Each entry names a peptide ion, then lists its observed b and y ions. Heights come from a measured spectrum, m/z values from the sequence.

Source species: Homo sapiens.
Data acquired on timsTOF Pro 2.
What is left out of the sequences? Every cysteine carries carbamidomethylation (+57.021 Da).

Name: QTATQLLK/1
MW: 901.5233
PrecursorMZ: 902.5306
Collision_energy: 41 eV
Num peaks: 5
402.198 100 b4
602.387 35 y5
643.341 26 b6
673.424 47 y6
756.425 23 b7

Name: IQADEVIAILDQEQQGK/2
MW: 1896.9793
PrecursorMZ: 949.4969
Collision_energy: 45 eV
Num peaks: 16
428.214 100 b4
460.251 37 y4
557.257 30 b5
589.294 36 y5
656.325 77 b6
717.353 35 y6
769.409 35 b7
832.380 44 y7
840.446 44 b8
945.464 68 y8
953.530 40 b9
1058.548 66 y9
1066.614 30 b10
1129.585 29 y10
1242.669 44 y11
1585.807 33 y14

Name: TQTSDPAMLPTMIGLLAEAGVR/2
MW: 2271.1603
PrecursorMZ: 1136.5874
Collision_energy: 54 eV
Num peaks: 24
230.114 37 b2
331.161 54 b3
331.209 15 y3
402.246 30 y4
531.289 72 y5
533.220 91 b5
602.326 52 y6
630.273 31 b6
701.310 44 b7
715.410 33 y7
828.494 26 y8
832.351 38 b8
885.515 62 y9
945.435 100 b9
998.599 60 y10
1042.487 33 b10
1129.640 33 y11
1143.535 26 b11
1230.688 21 y12
1274.576 23 b12
1327.740 85 y13
1387.660 24 b13
1440.824 10 y14
1557.765 39 b15

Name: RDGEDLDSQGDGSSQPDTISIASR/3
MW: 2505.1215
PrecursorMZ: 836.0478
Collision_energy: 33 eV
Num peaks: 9
343.659 6 b6++
646.388 75 y6
747.436 45 y7
774.314 67 b15++
853.403 100 y17++
862.463 28 y8
888.369 57 b8
959.516 97 y9
1547.620 19 b15

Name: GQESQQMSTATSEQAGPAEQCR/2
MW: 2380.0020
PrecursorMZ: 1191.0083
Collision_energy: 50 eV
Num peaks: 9
530.221 68 b5
592.251 52 y4
658.279 39 b6
663.288 100 y5
789.320 29 b7
817.362 53 y7
888.399 22 y8
1016.458 45 y9
1048.436 42 b10

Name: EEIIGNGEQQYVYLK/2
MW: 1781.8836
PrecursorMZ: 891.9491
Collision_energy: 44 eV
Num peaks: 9
259.092 100 b2
372.177 98 b3
423.260 78 y3
522.329 95 y4
685.392 50 y5
813.451 72 y6
970.448 29 b9
1070.552 24 y8
1127.573 63 y9

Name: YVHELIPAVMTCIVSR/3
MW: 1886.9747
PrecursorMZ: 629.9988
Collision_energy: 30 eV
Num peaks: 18
361.219 36 y3
368.195 44 y6++
400.198 96 b3
426.734 55 b7++
462.253 62 b8++
474.303 53 y4
483.249 93 y8++
511.787 100 b9++
529.241 38 b4
567.294 59 y10++
627.831 48 b11++
634.334 61 y5
642.325 34 b5
735.382 23 y6
755.409 95 b6
866.422 60 y7
923.499 35 b8
1022.567 56 b9

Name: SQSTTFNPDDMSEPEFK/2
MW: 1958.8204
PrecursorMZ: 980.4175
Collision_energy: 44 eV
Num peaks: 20
294.181 22 y2
303.130 31 b3
404.178 37 b4
505.225 23 b5
520.277 100 y4
649.319 61 y5
652.294 22 b6
736.351 53 y6
766.337 52 b7
867.392 7 y7
982.419 96 y8
1093.443 31 b10
1097.446 12 y9
1194.498 48 y10
1224.484 3 b11
1308.541 26 y11
1455.610 24 y12
1556.657 22 y13
1657.705 28 y14
1666.654 31 b15

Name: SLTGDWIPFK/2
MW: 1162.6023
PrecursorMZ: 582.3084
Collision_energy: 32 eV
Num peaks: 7
391.234 100 y3
504.318 28 y4
690.397 14 y5
773.383 23 b7
805.424 22 y6
862.446 14 y7
963.493 43 y8

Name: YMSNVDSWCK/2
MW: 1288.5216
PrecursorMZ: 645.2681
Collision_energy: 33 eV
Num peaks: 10
295.111 100 b2
493.223 49 y3
496.186 25 b4
580.255 80 y4
695.282 95 y5
794.350 36 y6
797.313 58 b7
908.393 52 y7
995.425 92 y8
1126.466 29 y9